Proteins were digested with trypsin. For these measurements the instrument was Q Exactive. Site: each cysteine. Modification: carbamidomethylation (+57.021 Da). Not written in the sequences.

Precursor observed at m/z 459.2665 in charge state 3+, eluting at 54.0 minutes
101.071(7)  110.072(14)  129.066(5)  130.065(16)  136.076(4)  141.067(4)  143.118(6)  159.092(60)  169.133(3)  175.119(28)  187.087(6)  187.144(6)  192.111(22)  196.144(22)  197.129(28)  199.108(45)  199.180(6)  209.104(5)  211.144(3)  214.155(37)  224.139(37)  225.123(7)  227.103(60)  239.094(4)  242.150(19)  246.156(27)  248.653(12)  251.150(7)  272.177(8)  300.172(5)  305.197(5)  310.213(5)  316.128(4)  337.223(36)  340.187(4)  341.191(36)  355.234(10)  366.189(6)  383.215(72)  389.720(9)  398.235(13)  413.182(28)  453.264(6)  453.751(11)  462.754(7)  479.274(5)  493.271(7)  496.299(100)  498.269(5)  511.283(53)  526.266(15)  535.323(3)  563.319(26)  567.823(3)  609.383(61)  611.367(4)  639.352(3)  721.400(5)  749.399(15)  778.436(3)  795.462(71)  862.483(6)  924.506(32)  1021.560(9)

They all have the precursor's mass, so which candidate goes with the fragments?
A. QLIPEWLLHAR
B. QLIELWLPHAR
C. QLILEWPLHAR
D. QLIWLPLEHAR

A, QLIPEWLLHAR.

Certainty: 99%
Fragment assignments: y4+ = 496.299, y3+ = 383.215, y6+ = 795.462, y5+ = 609.383, int. PE = 227.103, immonium W = 159.092, y8++ = 511.283, int. PE-CO = 199.108, b2-H2O+ = 224.139, a2+ = 214.155, y8+++ = 341.191, b3-H2O+ = 337.223, y7+ = 924.506, int. PEW = 413.182, y1+ = 175.119, y2+ = 246.156, b5-H2O+ = 563.319, y3++ = 192.111, b2+ = 242.150, b6-H2O+ = 749.399, int. IPEW = 526.266, immonium H = 110.072, y6++ = 398.235, y4++ = 248.653, y7-H2O++ = 453.751, b3+ = 355.234, y8+ = 1021.560, y6-NH3++ = 389.720, int. WL-CO = 272.177, a1+ = 101.071, int. LH = 251.150, y7++ = 462.754, b2-NH3+ = 225.123, y3-NH3+ = 366.189, prec-H2O+++ = 453.264, b7-H2O+ = 862.483, y5++ = 305.197, int. HA = 209.104, y4-NH3+ = 479.274, int. WL = 300.172, int. EW = 316.128, int. IPE = 340.187, int. IP = 211.144, y6-NH3+ = 778.436, y9++ = 567.823, int. PEWLL = 639.352